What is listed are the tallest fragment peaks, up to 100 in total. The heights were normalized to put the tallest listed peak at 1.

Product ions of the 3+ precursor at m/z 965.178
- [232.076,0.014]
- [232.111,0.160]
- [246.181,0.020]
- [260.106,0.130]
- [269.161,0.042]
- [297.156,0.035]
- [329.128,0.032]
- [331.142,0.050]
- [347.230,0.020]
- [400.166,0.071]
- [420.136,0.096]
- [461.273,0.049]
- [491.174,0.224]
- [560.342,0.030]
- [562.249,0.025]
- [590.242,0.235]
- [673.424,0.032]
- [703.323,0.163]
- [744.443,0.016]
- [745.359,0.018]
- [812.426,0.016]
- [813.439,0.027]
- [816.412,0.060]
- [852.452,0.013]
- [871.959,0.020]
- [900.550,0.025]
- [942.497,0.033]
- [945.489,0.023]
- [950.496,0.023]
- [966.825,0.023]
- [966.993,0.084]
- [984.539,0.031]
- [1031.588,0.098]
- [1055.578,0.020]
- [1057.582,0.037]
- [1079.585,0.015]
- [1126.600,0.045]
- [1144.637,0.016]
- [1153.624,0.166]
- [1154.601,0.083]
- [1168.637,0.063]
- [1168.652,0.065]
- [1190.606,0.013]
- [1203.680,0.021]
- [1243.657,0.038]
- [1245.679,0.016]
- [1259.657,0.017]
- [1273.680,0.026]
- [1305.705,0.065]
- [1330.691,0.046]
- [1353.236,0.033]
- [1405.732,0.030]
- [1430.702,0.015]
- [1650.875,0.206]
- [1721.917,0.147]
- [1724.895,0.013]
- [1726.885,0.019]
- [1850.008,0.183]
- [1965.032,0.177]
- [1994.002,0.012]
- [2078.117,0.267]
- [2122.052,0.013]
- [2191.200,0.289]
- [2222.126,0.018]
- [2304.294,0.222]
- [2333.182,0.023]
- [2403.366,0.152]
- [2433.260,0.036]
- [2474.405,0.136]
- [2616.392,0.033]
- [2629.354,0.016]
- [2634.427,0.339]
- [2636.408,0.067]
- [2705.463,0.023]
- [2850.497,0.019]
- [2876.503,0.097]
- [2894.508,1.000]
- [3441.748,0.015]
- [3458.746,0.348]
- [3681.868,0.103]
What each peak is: 246.181 is y2, 347.230 is y3, 461.273 is y4, 560.342 is y5, 673.424 is y6, 900.550 is y8, 1031.588 is y9, 1168.652 is y10, 1305.705 is y11, 1650.875 is y14, 1721.917 is y15, 1850.008 is y16, 1965.032 is y17, 2078.117 is y18, 2191.200 is y19, 2304.294 is y20, 2403.366 is y21, 2474.405 is y22, 2634.427 is y23, 2705.463 is y24, 1353.236 is y24++, 260.106 is b2, 420.136 is b3, 491.174 is b4, 590.242 is b5, 703.323 is b6, 816.412 is b7, 1243.657 is b11, 1994.002 is b17, 2122.052 is b18, 2433.260 is b21, 852.452 is y15-H2O++, 2616.392 is y23-H2O, 1154.601 is b10-H2O, 232.111 is a2, 562.249 is a5, 232.076 is AC(+57.02) internal, 331.142 is C(+57.02)AV internal
Match: (+57.02)-MAC(+57.02)AVLLLDKAPTFHHMQVLVNTVK, 0.90
Modified residues: carbamidomethylation on the N-terminus and carbamidomethylation on C3
Calculated mass: 2892.5176 Da
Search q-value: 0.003
Protein match: Vitellogenin (NEMVEDRAFT_v1g205229, A7S177)
Position in protein: 632-656
Taxon: Nematostella vectensis
Observed mass: 2892.512 Da
Order not fixed by the main ion series: P12-F14, V24-K25

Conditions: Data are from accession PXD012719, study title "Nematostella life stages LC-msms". organism=Nematostella vectensis. The protein sample was treated with trypsin for digestion. Run on Q Exactive. The peak lists were processed by MaxQuant, which moves fragments of known charge to their 1+ m/z.